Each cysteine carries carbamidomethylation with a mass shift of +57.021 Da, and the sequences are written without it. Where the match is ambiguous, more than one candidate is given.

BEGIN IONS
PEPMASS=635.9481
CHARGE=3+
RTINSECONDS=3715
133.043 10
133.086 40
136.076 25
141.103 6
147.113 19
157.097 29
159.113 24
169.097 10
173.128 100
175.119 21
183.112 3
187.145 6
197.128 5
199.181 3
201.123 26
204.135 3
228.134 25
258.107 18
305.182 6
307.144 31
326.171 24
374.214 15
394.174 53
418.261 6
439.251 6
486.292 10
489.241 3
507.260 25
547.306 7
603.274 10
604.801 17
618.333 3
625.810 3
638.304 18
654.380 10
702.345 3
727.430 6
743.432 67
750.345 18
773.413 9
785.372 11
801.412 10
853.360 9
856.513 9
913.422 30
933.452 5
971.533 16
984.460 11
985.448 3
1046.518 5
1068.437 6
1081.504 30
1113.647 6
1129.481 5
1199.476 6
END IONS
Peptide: SLTDREVCCFMISCK - near certain
Modifications: only the fixed ones; Precursor error: -1.5 ppm; Matched intensity: 37%; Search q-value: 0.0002; Measured neutral mass: 1904.822 Da
Fragment annotation:
133.043: immonium C(cam)
147.113: y1
173.128: a2
183.112: b2-H2O
201.123: b2
307.144: y2
394.174: y3
489.241: y4-H2O
507.260: y4
638.304: y5
702.345: b6
773.413: a7
785.372: y6
801.412: b7
853.360: y13++

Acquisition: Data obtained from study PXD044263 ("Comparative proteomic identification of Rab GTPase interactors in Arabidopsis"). This one is from Arabidopsis thaliana. Sample conditions: strain: Col-0; material: roots; treatment: naphthyl acetic acid; dose: 5 µM; time: 3 days after treatment (17 days growth); medium: 0.3x Murashige and Skoog, 1% sucrose, liquid; extract: anti-GFP co-immunoprecipitation of crosslinked microsomes. Peptides were generated by digestion with trypsin. The mass spectrometer used for acquisition was Q Exactive.